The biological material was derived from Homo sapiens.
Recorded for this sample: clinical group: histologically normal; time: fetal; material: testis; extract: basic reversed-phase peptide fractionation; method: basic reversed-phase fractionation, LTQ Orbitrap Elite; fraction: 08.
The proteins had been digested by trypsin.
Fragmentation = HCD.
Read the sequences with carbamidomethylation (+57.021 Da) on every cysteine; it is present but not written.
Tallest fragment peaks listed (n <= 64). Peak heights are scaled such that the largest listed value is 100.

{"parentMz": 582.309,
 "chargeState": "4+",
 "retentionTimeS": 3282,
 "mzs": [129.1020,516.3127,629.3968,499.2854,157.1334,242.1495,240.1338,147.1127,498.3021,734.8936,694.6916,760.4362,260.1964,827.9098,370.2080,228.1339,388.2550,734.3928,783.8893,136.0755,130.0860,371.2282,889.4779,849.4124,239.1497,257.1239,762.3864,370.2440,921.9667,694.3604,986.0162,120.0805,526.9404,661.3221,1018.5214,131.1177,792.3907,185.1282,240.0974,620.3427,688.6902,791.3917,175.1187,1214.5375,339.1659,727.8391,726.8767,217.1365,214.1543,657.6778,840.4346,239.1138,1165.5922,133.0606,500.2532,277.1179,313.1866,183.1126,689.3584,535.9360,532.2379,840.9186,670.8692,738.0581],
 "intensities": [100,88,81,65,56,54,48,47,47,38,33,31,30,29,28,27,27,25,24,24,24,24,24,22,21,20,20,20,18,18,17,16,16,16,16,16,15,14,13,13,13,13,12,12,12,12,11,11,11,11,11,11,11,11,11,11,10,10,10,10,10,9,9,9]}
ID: (carb)-ALQKYEKEKFEEMIQQIK (0.99)
Mods: carbamylation on the N-terminus; Bond coverage: 14 of 17; Protein match: T-complex protein 1 subunit epsilon (CCT5, P48643); Residues: 276-293; Neutral mass: 2325.207 Da
Marked peaks: y1-H2O at 129.1020; y4 at 516.3127; y5 at 629.3968; y4-NH3 at 499.2854; int. LQ at 242.1495; y1 at 147.1127; y4-H2O at 498.3021; y6 at 760.4362; y2 at 260.1964; int. IQQ at 370.2080; b2 at 228.1339; y3 at 388.2550; b12(2+) at 783.8893; imm. Y at 136.0755; y1-NH3 at 130.0860; y3-NH3 at 371.2282; y7 at 889.4779; b13(2+) at 849.4124; int. QQ at 257.1239; y3-H2O at 370.2440; y14(2+) at 921.9667; y15(2+) at 986.0162; imm. F at 120.0805; y8 at 1018.5214; b3-NH3 at 339.1659; int. LQ-CO at 214.1543; y15(3+) at 657.6778; y13(2+) at 840.4346; y9 at 1165.5922; int. FE at 277.1179; y17(3+) at 738.0581